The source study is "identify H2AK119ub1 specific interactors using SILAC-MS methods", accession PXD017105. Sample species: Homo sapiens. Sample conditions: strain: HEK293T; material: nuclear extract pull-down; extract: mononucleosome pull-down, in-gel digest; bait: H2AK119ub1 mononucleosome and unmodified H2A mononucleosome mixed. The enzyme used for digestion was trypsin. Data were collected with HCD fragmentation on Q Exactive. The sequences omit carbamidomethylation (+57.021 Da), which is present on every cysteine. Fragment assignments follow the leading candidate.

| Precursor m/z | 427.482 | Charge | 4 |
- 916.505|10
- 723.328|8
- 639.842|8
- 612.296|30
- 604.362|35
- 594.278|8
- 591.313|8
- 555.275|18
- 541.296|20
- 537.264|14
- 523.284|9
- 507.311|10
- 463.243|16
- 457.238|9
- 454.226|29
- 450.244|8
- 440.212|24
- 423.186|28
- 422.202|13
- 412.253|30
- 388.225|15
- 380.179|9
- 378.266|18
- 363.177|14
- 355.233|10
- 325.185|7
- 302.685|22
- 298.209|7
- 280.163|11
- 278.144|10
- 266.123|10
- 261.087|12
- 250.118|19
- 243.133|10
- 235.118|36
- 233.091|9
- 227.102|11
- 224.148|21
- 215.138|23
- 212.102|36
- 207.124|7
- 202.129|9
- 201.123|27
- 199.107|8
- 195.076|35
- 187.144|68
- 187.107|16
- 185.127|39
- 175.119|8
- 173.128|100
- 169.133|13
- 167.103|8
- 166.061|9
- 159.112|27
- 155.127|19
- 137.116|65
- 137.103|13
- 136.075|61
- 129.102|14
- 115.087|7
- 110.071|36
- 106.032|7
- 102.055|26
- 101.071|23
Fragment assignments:
y1+ +K[Label:13C(6)15N(2)]	155.127
y3+ +SK[Label:13C(6)15N(2)]	378.266
y4+ +E	507.311
y5+ +P	604.362
y5++	302.685
y5+++	202.129
y9+	916.505
y11++ +HQ	591.313
y12++ +P	639.842
b2+ +VS	187.107
y1-H2O+	137.116
y9-NH3++	450.244
a2+	159.112
Q immonium	101.071
E immonium	102.055
H immonium	110.071
Sequence: VSLEPHQGPGTPESK[Label:13C(6)15N(2)]K[Label:13C(6)15N(2)]
Posterior probability: 99%
Molecular formula: C61[13C]12H119N17[15N]4O25; Explained intensity: 26%; Backbone bonds with an ion: 8 of 15; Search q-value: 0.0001; Protein: Nuclear mitotic apparatus protein 1 (NUMA1, Q14980); Neutral mass: 1705.899 Da; Residues whose order the peaks leave open: V1-S2, L3-E4, H6-Q7, G8-T11, S14-K15